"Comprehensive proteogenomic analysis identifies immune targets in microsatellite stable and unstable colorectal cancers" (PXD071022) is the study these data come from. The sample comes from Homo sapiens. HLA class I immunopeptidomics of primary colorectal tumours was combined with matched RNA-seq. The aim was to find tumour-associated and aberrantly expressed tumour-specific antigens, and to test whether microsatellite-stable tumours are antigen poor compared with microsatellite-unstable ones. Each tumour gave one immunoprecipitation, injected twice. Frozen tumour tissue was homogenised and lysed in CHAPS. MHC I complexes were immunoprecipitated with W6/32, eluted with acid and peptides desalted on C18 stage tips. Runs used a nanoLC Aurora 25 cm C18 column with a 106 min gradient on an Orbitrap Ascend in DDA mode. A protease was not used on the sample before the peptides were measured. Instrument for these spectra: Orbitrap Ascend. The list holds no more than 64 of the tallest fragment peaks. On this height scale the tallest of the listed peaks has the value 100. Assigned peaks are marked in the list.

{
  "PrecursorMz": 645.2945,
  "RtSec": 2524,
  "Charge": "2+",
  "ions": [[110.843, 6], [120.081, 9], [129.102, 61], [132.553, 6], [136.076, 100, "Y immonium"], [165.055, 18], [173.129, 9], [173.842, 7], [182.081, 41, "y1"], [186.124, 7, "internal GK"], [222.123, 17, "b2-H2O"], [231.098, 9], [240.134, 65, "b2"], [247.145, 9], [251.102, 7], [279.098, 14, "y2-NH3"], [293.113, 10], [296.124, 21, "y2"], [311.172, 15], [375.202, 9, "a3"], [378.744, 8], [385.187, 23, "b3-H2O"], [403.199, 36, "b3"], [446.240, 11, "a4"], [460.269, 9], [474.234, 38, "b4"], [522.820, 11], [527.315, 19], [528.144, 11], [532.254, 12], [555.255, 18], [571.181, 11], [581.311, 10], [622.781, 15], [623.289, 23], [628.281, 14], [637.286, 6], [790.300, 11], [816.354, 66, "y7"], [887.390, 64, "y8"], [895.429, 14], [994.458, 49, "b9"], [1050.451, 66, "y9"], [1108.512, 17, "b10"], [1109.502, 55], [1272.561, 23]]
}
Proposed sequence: [-17.0265]-QKYAGKDGYNY [0.99]
Modifications: cyclisation to pyroglutamate on the N-terminus; Chemical formula: C59H80N14O19; Precursor error: +1.6 ppm; From protein: Protein S100-A11 (S100A11, P31949); Protein positions: 22-32; Organism: Homo sapiens; Observed mass: 1288.574 Da